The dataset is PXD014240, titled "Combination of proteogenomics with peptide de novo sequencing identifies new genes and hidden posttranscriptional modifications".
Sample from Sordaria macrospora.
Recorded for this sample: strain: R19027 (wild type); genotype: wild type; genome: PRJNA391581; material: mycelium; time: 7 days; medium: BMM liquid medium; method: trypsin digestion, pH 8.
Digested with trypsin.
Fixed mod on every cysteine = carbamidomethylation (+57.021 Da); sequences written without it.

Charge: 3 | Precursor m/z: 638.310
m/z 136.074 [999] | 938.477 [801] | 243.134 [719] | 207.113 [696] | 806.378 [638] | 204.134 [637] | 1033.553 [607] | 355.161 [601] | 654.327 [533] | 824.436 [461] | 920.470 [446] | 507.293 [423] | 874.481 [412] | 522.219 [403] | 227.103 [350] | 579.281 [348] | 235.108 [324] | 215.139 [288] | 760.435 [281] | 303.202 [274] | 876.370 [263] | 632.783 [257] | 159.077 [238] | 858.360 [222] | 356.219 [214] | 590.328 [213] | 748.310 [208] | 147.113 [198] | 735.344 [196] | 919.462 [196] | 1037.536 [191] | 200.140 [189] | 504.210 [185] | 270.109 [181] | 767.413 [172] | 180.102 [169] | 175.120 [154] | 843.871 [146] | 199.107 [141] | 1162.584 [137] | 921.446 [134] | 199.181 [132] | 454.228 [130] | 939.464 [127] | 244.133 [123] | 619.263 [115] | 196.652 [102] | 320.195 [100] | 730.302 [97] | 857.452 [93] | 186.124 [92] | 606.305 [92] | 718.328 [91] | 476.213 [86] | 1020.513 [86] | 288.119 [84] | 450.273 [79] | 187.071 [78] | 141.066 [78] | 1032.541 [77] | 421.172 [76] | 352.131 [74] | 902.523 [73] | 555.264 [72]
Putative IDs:
- YAN(+0.98)ATPEQVNGLM(+15.99)GFVGK: 95%
Bond coverage: 14 of 17; Protein match: Short chain dehydrogenase (SMACR_01191, A0A8S8ZXZ9); Species: Sordaria macrospora; Measured neutral mass: 1911.908 Da; Residues whose order the peaks leave open: Y1-A2, N3-A4, P6-E7
Ions assigned: 147.113 y1; 204.134 y2; 303.202 y3; 450.273 y4; 507.293 y5; 654.327 y6; 767.413 y7; 824.436 y8; 938.477 y9; 1037.536 y10; 235.108 b2; 421.172 b4; 522.219 b5; 748.310 b7; 876.370 b8; 186.124 y2-H2O; 590.328 y6-CH4SO; 760.435 y8-CH4SO; 874.481 y9-CH4SO; 921.446 y9-NH3; 1020.513 y10-NH3; 504.210 b5-H2O; 730.302 b7-H2O; 858.360 b8-H2O; 207.113 a2; 159.077 int AN(+0.98)-CO; 187.071 int AN(+0.98); 199.107 int TP; 227.103 int PE; 270.109 int N(+0.98)AT-H2O; 288.119 int N(+0.98)AT; 352.131 int M(+15.99)GF; 355.161 int PEQ; 454.228 int PEQV; 136.074 imm. Y